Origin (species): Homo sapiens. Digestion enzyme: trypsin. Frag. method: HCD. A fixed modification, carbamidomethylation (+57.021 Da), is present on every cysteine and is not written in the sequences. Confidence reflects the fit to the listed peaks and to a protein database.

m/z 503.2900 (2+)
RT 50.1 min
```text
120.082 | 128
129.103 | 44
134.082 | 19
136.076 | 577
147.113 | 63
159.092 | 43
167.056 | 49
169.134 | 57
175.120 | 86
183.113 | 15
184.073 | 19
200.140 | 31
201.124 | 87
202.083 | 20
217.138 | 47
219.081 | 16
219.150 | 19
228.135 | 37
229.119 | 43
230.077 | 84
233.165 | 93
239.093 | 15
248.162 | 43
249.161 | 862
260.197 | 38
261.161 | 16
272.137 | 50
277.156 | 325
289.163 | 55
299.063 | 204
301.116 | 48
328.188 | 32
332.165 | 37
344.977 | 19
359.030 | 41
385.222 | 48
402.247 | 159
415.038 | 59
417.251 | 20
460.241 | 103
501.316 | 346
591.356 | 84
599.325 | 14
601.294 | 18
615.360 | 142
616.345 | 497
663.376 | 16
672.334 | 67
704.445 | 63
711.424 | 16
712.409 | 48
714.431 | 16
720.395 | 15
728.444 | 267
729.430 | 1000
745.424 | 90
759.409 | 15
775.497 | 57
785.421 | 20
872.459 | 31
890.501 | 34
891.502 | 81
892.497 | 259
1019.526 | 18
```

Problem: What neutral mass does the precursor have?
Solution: 1004.565 Da = 2 × (m/z − 1.00728).

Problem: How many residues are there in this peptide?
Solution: Residue count: 8.

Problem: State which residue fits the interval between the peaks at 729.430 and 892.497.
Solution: The residue matching the gap of 163.067 is tyrosine (Y), residue mass 163.063.

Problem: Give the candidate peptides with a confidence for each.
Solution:
1. LYLN(+0.98)VLNR (secure)

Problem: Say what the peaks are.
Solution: 175.120 = y1, 289.163 = y2, 402.247 = y3, 501.316 = y4, 616.345 = y5, 729.430 = y6, 892.497 = y7, 277.156 = b2, 272.137 = y2-NH3, 385.222 = y3-NH3, 249.161 = a2, 200.140 = internal LN-CO, 201.124 = internal LN(+0.98)-CO, 228.135 = internal LN, 229.119 = internal LN(+0.98), 328.188 = internal LN(+0.98)V, 136.076 = imm Y